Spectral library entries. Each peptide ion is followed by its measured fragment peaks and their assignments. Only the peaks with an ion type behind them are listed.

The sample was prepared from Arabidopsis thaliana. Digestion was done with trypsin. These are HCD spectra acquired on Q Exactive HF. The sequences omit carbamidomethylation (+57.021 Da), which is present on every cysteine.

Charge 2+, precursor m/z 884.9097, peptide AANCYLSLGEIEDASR
[
Peak: 115.087 / 6 (a2),
Peak: 136.076 / 7 (immonium Y),
Peak: 175.119 / 5 (y1),
Peak: 257.125 / 11 (b3),
Peak: 262.150 / 7 (y2),
Peak: 275.081 / 10 (int. NC),
Peak: 333.188 / 11 (y3),
Peak: 438.144 / 8 (int. NCY),
Peak: 448.214 / 8 (y4),
Peak: 577.258 / 23 (y5),
Peak: 690.343 / 11 (y6),
Peak: 819.381 / 9 (y7),
Peak: 876.405 / 100 (y8),
Peak: 989.484 / 29 (y9),
Peak: 1076.519 / 89 (y10),
Peak: 1189.599 / 46 (y11),
Peak: 1352.658 / 19 (y12)
]
Match confidence: 99%